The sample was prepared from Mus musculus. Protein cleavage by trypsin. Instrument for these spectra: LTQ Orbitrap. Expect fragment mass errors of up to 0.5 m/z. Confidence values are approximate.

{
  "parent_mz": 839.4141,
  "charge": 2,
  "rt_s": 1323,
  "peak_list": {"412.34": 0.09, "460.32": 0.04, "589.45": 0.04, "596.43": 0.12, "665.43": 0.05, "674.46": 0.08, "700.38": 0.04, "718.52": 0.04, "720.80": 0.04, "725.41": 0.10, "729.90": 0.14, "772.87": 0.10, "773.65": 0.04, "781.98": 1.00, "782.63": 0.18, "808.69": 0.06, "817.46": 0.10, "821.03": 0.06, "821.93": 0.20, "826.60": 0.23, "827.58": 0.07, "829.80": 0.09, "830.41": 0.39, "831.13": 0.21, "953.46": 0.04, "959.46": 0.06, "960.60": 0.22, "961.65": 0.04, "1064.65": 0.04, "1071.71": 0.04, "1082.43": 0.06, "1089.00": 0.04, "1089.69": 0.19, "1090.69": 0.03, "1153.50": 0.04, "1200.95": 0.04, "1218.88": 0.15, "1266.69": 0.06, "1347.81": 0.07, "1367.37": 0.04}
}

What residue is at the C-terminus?
Lysine, written K.

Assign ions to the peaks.
412.34 [y4], 596.43 [y6 +AL], 725.41 [y7 +E], 826.60 [y8 +T], 960.60 [y9 +K[+6.0201]], 1089.69 [y10 +E], 1218.88 [y11 +E], 1347.81 [y12 +E], 674.46 [y12++], 781.98 [y14++ +SQ], 460.32 [b4], 589.45 [b5 +E], 718.52 [b6 +E], 953.46 [b8 +K[+6.0201]T], 1082.43 [b9 +E], 1153.50 [b10 +A], 1266.69 [b11 +L], 1071.71 [y10-H2O], 665.43 [y12-H2O++], 772.87 [y14-H2O++], 700.38 [b6-H2O], 1064.65 [b9-H2O], 830.41 [p-H2O++], 827.58 [y8 13C], 961.65 [y9 13C], 1090.69 [y10 13C]

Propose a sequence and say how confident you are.
1) DSQEEEK[+6.0201]TEALTSAK[+6.0201] - 99%

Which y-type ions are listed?
y4, y6, y7, y8, y9, y10, y11, y12 and y14.

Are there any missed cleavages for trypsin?
None were missed.

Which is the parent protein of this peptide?
Gelsolin (Gsn, P13020), residues 712 to 726 (other genes whose proteins hold it: 1).